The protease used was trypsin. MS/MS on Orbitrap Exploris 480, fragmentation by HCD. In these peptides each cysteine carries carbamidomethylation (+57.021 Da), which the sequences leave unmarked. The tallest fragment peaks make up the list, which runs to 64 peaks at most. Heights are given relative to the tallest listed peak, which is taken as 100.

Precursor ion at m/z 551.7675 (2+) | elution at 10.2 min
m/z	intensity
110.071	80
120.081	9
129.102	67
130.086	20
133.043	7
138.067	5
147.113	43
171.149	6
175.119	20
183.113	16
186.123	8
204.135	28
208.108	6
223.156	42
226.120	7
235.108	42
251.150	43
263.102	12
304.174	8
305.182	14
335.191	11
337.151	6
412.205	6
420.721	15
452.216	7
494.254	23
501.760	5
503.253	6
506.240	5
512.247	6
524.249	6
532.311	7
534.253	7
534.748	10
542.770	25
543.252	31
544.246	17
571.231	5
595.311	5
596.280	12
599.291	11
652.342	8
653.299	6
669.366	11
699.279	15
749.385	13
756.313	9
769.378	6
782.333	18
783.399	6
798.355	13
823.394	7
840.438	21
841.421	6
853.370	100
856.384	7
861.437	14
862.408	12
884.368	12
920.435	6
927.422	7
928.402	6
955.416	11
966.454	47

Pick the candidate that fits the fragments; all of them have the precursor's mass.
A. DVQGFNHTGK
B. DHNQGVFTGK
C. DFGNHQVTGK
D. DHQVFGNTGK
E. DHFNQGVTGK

The answer is C.

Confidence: confident
Marked peaks: 110.071 H immonium; 120.081 F immonium; 129.102 y1-H2O+; 130.086 y1-NH3+; 147.113 y1+; 186.123 y2-H2O+; 204.135 y2+; 235.108 a2+; 263.102 b2+; 305.182 y3+; 335.191 y6++; 412.205 y8-NH3++; 420.721 y8++; 494.254 y9++; 532.311 y5+; 542.770 parent-H2O++; 543.252 parent-NH3++; 571.231 b5+; 652.342 y6-NH3+; 669.366 y6+; 699.279 b6+; 783.399 y7+; 798.355 b7+; 823.394 y8-NH3+; 840.438 y8+
Likely also present: HLAEEYGER, charge 2, m/z 552.26; its peaks: 175.119 y1+; 251.150 b2+; 524.249 y4+; 782.333 y6+; 853.370 y7+; 966.454 y8+